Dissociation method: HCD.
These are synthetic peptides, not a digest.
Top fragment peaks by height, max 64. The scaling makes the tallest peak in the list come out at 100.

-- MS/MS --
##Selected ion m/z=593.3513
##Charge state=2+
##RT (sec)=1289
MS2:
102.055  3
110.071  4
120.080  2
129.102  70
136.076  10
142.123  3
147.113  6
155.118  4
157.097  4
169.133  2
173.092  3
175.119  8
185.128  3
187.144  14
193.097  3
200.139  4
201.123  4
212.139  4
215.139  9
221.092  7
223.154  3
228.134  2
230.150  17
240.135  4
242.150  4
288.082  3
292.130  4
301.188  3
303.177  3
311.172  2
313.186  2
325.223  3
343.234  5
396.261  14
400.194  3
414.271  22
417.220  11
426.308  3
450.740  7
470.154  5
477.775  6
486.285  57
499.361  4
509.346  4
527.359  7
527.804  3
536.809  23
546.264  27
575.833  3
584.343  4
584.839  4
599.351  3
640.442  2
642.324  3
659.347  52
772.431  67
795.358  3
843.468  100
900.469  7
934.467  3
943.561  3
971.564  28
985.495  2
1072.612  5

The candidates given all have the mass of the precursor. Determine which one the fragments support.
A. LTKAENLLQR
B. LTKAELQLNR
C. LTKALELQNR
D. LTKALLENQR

D, namely LTKALLENQR. Matched b and y ions per candidate: 11 for A, 10 for B, 13 for C and 16 for D.

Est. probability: 99%
Matched peaks: 102.06 is imm E; 175.12 is y1; 185.13 is int(AL); 187.14 is a2; 200.14 is int(KA); 212.14 is int(TK-H2O); 215.14 is b2; 230.15 is int(TK); 301.19 is int(TKA); 303.18 is y2; 325.22 is b3-H2O; 343.23 is b3; 396.26 is b4-H2O; 400.19 is y3-NH3; 414.27 is b4; 417.22 is y3; 426.31 is int(KALL); 477.78 is y8-NH3++; 486.29 is y8++; 499.36 is a5; 509.35 is b5-H2O; 527.36 is b5; 527.80 is y9-H2O++; 536.81 is y9++; 546.26 is y4; 584.34 is p-H2O++; 584.84 is p-NH3++; 640.44 is b6; 642.32 is y5-NH3; 659.35 is y5; 772.43 is y6; 843.47 is y7; 971.56 is y8; 1072.61 is y9